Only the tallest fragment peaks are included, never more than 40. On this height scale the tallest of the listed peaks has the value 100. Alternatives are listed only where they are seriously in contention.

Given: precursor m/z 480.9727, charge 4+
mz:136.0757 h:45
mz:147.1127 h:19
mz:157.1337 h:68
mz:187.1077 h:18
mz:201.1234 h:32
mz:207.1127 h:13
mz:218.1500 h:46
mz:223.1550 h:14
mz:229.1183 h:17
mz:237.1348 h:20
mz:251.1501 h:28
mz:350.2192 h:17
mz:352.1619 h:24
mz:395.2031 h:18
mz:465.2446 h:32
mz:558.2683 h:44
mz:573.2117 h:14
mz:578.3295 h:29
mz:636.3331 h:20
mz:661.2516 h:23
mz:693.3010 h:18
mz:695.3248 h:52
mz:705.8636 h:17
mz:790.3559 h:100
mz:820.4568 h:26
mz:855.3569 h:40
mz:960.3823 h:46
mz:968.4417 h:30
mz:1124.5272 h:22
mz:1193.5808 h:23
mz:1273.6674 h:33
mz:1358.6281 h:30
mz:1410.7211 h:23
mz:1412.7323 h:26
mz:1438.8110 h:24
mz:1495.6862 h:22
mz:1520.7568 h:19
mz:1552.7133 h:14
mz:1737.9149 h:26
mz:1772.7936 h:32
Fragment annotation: 147.1127 [y1 +K], 661.2516 [y5], 960.3823 [y7 +PW(+15.99)], 237.1348 [b2 +HV], 350.2192 [b3 +L], 136.0757 [immonium Y]
Candidate: HVLVMFYAPW(+15.99)C(+57.02)GHC(+57.02)K (prob. 35%); or HVLVM(+15.99)FYAPWC(+57.02)GHC(+57.02)K (prob. 35%); or HVLVMFYAP(+15.99)WC(+57.02)GHC(+57.02)K (prob. 15%)
Neutral mass: 1919.862 Da

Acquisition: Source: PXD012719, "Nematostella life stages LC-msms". The origin of the sample is Nematostella vectensis. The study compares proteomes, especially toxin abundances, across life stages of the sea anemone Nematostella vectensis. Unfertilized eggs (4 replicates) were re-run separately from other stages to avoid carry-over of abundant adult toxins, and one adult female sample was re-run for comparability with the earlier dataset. Proteolysis: trypsin. Tandem mass spectra were obtained on Q Exactive. Fragments with a clear isotope pattern were recalculated as singly charged ions.